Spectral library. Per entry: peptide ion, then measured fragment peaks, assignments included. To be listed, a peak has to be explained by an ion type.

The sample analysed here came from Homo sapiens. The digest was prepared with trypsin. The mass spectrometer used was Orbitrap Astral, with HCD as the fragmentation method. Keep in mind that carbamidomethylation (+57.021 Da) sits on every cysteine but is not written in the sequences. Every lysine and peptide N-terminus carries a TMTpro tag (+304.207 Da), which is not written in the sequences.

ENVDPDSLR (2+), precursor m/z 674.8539
112.087|46 Imm-R-17
175.118|95 y1
271.176|52 y2-17
305.213|79 tag ion
375.233|255 y3
548.297|125 b2
570.285|53 y5-17
587.315|999 y5
762.391|278 b4
How sure: 0.98

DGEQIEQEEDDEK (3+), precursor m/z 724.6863
240.097|232 internal-EQ-18
241.083|213 internal-EE-18
243.133|83 internal-IE
258.109|91 internal-EQ
259.092|45 internal-EE
305.215|74 tag ion
420.239|152 b1
451.319|338 y1
477.261|65 b2
562.350|76 y2-18
580.363|244 y2
589.777|48 y7-18(2+)
606.303|501 b3
695.386|135 y3
734.364|999 b4
792.408|49 y4-18
810.414|217 y4
847.450|264 b5
939.461|283 y5
1179.528|59 y7-17
How sure: 0.99

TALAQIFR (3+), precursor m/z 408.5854
120.081|108 Imm-F
158.092|98 y1-17
175.118|389 y1
305.159|135 y2-17
322.187|295 y2
406.261|275 b1
435.271|435 y3
449.301|103 a2
459.287|86 b2-18
477.300|999 b2
546.303|163 y4-17
563.327|428 y4
590.382|696 b3
617.335|47 y5-17
634.362|213 y5
661.420|149 b4
761.479|37 a5
789.479|94 b5
How sure: 0.99